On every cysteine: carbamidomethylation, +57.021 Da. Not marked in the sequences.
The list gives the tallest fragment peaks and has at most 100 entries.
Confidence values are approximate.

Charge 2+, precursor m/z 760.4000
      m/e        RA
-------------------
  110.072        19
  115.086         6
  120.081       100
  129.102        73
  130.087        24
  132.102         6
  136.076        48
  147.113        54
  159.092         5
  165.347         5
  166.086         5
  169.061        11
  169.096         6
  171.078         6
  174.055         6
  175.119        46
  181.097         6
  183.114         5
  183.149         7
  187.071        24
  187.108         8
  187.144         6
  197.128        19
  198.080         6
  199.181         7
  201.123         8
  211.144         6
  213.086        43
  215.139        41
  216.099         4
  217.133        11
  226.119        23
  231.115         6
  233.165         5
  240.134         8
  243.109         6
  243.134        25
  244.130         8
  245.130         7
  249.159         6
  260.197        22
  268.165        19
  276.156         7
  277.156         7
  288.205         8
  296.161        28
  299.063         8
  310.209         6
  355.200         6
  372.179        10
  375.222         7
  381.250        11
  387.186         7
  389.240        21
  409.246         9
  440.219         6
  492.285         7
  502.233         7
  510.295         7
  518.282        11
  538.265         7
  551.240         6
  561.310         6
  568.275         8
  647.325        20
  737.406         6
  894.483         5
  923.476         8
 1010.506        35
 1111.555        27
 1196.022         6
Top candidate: (pyro)-QAILTSYLEELEK, 0.99
Mods: cyclisation to pyroglutamate on the N-terminus | Theoretical neutral mass: 1518.7817 Da | Precursor mass error: +2.4 ppm | Share of listed intensity explained: 39% | Cleavages seen: 9 of 12 | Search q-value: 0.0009 | Precursor neutral mass: 1518.785 Da | Order not fixed by the main ion series: Q1-I3, Y7-L8
Matched peaks:
129.102,y1-H2O
130.087,y1-NH3
136.076,immonium Y
147.113,y1
268.165,a3
276.156,y2
296.161,b3
372.179,LEE internal
381.250,a4
389.240,y3
409.246,b4
492.285,b5-H2O
510.295,b5
518.282,y4
647.325,y5
923.476,y7
1010.506,y8
1111.555,y9

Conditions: The study covers Spodoptera frugiperda and Trichoplusia ni. The sample: strain: Sf21; material: cells; extract: tryptic peptides, high pH reversed-phase prefractionated; method: MaxQuant Andromeda peak list, HCD FTMS. Proteins were cut into peptides with trypsin. Fragment peaks have been charge-reduced to 1+ wherever their charge could be determined.